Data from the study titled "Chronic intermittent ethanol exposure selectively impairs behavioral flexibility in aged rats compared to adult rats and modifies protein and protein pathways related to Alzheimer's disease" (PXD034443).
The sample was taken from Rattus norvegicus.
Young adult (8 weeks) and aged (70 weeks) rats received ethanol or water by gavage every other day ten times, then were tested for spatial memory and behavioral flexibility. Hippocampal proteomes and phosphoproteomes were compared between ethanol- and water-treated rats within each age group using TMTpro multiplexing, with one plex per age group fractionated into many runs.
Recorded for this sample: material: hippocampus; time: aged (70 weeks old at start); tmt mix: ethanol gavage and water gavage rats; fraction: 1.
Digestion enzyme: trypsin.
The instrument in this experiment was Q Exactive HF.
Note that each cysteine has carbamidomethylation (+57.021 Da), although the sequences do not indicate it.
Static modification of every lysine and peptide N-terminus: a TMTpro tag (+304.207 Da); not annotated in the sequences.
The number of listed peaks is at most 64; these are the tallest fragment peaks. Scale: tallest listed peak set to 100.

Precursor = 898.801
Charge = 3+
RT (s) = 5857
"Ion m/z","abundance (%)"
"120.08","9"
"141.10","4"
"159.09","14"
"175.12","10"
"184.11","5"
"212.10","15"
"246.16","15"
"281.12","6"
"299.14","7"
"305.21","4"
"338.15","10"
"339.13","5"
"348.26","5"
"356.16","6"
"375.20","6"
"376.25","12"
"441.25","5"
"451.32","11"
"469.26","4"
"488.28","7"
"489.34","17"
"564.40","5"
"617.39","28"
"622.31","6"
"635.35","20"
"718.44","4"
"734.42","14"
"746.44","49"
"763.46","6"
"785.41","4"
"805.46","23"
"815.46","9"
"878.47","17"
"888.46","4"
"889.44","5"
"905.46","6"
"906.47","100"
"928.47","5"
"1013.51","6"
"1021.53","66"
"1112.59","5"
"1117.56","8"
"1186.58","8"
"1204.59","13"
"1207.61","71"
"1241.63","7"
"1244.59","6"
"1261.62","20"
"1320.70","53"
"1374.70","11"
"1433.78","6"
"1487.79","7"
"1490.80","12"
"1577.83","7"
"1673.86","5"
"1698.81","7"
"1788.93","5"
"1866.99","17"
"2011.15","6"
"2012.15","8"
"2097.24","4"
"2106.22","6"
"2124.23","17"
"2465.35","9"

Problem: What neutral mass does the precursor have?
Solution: 2693.381 Da [(m/z − 1.00728) × 3].

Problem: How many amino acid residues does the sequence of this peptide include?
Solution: It has 21 residues.

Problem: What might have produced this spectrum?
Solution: ALQECPNSGILWSEAVFLEAR, high

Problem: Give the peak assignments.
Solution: {"imm F": 120.08, "imm W": 159.09, "y1+": 175.12, "int(PN-CO)": 184.11, "int(PN)": 212.10, "y2+": 246.16, "int(PNS-H2O)": 281.12, "int(PNS)": 299.14, "tag ion": 305.21, "a1+": 348.26, "int(PNSG)": 356.16, "y3+": 375.20, "b1+": 376.25, "y4+": 488.28, "b2+": 489.34, "b3+": 617.39, "y5+": 635.35, "a4+": 718.44, "y6+": 734.42, "b4+": 746.44, "y7+": 805.46, "a5+": 878.47, "b5-H2O+": 888.46, "b5-NH3+": 889.44, "b5+": 906.47, "y9+": 1021.53, "b7+": 1117.56, "b8-H2O+": 1186.58, "b8+": 1204.59, "y10+": 1207.61, "b9-NH3+": 1244.59, "b9+": 1261.62, "y11+": 1320.70, "b10+": 1374.70, "y12+": 1433.78, "b11+": 1487.79, "y13+": 1490.80, "y14+": 1577.83, "b12+": 1673.86, "y16+": 1788.93}

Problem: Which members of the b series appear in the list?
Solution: b1, b2, b3, b4, b5, b7, b8, b9, b10, b11 and b12.

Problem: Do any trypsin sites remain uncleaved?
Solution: The peptide contains none.